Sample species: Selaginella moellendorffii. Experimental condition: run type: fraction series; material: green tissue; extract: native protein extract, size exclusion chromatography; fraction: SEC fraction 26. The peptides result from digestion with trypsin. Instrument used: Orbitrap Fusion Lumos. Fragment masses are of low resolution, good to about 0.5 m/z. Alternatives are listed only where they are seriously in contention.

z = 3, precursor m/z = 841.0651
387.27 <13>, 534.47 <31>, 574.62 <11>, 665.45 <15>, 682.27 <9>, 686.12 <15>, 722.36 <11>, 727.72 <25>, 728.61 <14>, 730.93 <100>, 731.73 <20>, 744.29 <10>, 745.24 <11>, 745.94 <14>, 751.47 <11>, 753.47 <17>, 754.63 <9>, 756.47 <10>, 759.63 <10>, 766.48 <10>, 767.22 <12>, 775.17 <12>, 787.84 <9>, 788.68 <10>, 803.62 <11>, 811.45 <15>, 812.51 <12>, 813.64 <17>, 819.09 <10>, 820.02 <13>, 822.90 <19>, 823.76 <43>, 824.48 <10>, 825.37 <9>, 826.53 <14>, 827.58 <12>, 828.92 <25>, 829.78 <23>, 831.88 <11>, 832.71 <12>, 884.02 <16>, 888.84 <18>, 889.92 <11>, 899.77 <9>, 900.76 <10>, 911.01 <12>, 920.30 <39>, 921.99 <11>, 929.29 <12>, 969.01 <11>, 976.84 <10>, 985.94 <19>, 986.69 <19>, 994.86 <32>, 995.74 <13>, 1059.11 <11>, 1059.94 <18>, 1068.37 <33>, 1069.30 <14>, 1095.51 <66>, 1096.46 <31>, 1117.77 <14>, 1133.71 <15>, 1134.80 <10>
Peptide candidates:
1. EQQANGFQTLGTLFSSFMFPDR | fairly confident
Mods: none
Elemental formula: C113H165N29O35S
Theoretical neutral mass: 2520.1744 Da
Error: -0.4 ppm
Share of listed intensity explained: 21%
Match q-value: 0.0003
Measured neutral mass: 2520.173 Da
Ion assignments: 387.27 (y3), 534.47 (y4), 665.45 (y5), 759.63 (y13²⁺ or b14-H2O²⁺), 899.77 (y7), 920.30 (b17-H2O²⁺), 929.29 (b17²⁺), 994.86 (b18²⁺), 1068.37 (b19²⁺), 1117.77 (b10), 1133.71 (y9), 1134.80 (y9 iso1)